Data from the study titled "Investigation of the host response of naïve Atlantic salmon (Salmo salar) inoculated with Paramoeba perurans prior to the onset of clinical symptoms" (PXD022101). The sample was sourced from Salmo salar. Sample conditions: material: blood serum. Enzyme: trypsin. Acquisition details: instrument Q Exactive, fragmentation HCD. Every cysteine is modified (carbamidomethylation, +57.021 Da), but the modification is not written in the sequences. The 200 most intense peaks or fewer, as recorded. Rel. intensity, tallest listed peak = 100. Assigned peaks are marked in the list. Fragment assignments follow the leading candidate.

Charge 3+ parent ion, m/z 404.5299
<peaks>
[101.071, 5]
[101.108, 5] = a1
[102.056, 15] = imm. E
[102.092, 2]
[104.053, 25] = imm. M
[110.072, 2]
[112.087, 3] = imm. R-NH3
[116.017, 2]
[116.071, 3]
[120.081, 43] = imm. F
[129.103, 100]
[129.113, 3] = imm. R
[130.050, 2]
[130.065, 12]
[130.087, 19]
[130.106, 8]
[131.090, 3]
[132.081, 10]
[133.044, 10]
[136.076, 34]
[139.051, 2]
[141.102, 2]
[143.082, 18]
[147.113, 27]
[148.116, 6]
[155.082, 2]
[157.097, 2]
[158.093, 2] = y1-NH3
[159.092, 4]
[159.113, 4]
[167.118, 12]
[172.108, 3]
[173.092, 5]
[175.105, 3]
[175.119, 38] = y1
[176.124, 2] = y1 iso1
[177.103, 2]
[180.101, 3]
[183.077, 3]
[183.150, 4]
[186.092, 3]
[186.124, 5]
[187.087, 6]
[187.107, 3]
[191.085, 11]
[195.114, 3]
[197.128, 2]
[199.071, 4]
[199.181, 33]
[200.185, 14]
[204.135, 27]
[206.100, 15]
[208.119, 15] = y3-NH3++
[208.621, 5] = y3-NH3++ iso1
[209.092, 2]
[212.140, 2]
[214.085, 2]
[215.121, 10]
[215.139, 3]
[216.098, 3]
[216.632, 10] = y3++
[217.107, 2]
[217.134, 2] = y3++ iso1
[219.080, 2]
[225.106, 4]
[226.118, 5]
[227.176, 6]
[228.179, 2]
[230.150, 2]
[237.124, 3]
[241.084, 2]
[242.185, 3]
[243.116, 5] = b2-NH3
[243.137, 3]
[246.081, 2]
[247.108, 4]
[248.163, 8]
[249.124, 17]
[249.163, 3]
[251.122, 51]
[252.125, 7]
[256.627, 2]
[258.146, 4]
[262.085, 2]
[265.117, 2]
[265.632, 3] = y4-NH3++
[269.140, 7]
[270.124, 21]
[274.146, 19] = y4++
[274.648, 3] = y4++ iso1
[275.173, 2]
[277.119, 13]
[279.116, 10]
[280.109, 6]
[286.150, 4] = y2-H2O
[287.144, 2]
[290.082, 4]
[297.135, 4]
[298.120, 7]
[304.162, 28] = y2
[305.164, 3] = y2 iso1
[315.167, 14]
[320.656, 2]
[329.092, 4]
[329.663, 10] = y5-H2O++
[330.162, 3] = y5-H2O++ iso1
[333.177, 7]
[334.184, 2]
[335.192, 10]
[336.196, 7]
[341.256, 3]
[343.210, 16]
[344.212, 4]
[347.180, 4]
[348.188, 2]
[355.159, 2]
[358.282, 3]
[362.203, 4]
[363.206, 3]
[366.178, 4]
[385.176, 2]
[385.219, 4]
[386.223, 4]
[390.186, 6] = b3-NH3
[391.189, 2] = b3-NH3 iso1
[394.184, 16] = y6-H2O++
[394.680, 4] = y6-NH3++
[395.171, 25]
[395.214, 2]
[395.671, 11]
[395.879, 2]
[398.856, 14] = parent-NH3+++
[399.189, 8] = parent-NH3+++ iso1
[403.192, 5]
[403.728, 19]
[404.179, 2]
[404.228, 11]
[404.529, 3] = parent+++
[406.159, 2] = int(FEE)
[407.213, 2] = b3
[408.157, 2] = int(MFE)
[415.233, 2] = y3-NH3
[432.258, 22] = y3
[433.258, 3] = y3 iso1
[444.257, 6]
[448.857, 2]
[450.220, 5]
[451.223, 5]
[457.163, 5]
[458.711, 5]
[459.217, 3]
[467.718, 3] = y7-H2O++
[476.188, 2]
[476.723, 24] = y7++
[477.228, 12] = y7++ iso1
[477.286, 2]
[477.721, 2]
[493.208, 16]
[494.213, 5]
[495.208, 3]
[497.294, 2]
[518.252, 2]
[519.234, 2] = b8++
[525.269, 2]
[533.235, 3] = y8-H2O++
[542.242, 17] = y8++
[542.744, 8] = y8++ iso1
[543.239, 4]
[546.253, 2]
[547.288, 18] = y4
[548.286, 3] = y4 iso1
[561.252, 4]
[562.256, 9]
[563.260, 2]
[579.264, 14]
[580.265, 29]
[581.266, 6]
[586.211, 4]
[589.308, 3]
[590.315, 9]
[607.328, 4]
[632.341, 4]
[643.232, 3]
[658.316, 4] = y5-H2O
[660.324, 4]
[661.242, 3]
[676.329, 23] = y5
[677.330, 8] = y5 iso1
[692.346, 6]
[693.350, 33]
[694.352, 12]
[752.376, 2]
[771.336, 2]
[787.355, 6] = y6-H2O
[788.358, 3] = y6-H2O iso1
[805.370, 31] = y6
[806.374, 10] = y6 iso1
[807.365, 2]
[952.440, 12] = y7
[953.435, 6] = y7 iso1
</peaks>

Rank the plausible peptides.
KMFEEDKER - very strong

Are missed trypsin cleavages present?
Total missed: 2 (after K1 and K7).

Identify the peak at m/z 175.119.
m/z 175.119 = y1; the last residue (R), charge 1+.